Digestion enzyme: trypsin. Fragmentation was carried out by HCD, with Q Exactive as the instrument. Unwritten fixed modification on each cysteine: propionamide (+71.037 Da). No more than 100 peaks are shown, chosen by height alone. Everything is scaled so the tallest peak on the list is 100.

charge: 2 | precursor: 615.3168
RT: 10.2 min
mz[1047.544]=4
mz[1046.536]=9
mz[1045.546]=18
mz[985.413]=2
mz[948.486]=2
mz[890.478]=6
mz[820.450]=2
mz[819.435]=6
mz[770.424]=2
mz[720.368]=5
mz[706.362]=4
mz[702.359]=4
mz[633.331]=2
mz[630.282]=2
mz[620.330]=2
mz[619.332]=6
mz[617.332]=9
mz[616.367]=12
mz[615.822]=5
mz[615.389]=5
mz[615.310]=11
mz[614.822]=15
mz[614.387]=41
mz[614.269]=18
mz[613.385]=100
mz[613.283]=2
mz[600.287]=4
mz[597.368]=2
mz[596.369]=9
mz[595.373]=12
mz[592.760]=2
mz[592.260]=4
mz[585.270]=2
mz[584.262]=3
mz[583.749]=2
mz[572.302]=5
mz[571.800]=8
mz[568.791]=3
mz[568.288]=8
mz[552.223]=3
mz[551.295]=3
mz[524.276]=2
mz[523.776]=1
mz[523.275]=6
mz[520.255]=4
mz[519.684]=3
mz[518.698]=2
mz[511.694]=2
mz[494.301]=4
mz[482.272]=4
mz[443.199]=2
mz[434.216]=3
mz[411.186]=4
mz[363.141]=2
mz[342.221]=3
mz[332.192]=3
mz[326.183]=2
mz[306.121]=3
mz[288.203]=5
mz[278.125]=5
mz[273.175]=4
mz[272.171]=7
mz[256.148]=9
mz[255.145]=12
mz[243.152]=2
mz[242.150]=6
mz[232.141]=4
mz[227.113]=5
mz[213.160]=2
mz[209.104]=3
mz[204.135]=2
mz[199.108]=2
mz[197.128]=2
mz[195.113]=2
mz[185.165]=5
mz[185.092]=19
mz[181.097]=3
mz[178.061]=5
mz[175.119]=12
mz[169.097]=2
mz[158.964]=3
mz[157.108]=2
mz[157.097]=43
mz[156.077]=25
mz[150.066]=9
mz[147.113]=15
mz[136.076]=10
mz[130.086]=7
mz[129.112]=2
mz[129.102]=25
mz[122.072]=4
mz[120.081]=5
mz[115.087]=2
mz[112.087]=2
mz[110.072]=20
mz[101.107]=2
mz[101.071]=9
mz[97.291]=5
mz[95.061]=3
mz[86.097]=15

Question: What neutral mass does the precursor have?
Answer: Result 1228.619 Da; calc: (m/z − 1.00728) × 2.

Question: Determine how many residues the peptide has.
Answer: The peptide is 12 residues long.

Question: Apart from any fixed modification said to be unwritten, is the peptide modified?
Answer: No modifications to list.

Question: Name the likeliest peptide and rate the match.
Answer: SPPEISHGVVAH
Conf.: 99%

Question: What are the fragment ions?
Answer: 86.097 is L/I immonium | 110.072 is H immonium | 156.077 is y1 | 157.097 is a2 | 185.092 is b2 | 209.104 is y2-H2O | 227.113 is y2 | 326.183 is y3 | 411.186 is b4 | 482.272 is y5 | 523.275 is y10++ | 523.776 is y10++ M+1 | 524.276 is y10++ M+2 | 571.800 is y11++ | 572.302 is y11++ M+1 | 619.332 is y6 | 620.330 is y6 M+1 | 706.362 is y7 | 948.486 is y9 | 1045.546 is y10

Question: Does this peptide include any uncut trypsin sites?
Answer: None present.